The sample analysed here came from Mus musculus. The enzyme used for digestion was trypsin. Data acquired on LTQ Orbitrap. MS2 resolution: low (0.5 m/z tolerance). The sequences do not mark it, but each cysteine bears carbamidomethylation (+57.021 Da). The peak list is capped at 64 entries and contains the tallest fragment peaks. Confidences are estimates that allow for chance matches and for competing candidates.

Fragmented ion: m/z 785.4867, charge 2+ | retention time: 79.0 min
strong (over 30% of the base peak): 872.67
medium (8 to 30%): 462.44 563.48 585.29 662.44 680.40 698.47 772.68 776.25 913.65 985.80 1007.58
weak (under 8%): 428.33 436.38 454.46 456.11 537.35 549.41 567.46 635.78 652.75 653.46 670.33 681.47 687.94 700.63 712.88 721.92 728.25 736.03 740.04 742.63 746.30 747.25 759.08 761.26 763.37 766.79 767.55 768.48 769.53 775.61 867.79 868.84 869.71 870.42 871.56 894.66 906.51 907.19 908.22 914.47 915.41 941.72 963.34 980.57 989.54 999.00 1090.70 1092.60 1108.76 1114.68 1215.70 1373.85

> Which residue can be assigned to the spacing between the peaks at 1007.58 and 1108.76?
The residue matching the gap of 101.18 is threonine (T), residue mass 101.05.

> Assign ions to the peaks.
y4 (462.44) | y5 +T (563.48) | y6 +V (662.44) | y7 +I (775.61) | y8 +P (872.67) | y9 +L (985.80) | y10 +E (1114.68) | y11 +T (1215.70) | b6 (585.29) | b7 +L (698.47) | b10 +PIV (1007.58) | b11 +T (1108.76) | b6-18 (567.46) | b7-18 (680.40) | b10-18 (989.54) | b11-18 (1090.70) | a8 (767.55) | b7-18 13C (681.47)

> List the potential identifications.
LLGATELPIVTPALR(+6) - almost certain, 99%

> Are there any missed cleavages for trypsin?
It has none.

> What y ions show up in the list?
y4, y5, y6, y7, y8, y9, y10 and y11.